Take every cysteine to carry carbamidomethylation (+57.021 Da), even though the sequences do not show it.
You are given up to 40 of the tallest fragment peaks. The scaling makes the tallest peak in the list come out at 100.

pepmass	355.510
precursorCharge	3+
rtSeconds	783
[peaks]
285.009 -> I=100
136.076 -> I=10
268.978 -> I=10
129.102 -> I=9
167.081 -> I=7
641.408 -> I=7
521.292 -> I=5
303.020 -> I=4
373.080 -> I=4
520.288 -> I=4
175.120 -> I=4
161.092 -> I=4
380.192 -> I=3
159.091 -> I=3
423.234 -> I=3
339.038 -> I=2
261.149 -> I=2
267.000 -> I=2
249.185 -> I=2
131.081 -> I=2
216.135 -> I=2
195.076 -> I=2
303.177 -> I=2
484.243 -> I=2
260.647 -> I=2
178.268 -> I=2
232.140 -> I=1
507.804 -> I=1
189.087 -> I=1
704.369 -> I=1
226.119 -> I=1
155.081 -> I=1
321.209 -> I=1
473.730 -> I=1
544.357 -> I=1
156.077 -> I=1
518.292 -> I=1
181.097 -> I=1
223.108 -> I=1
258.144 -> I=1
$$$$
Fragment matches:
518.292  y4
704.369  y5 +W
129.102  y1-H2O
258.144  y2-NH3
473.730  y7-NH3++
159.091  immonium W
Likeliest peptide: TQMWDKQK [90%]
Mods: none
Intensity explained: 8%
Cleavages seen: 2 of 7
Protein: Transmembrane emp24 domain-containing protein 4 (Tmed4, Q8R1V4)
Protein positions: 58-65
Neutral mass: 1063.508 Da

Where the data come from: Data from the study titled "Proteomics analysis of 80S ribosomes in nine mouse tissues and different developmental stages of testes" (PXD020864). Sample source (organism): Mus musculus. Experimental condition: material: liver; time: adult; extract: 80S ribosome (monosome) proteins. The sample was digested using trypsin. Mass spectrometer: Orbitrap Fusion Lumos. Fragmentation method: HCD.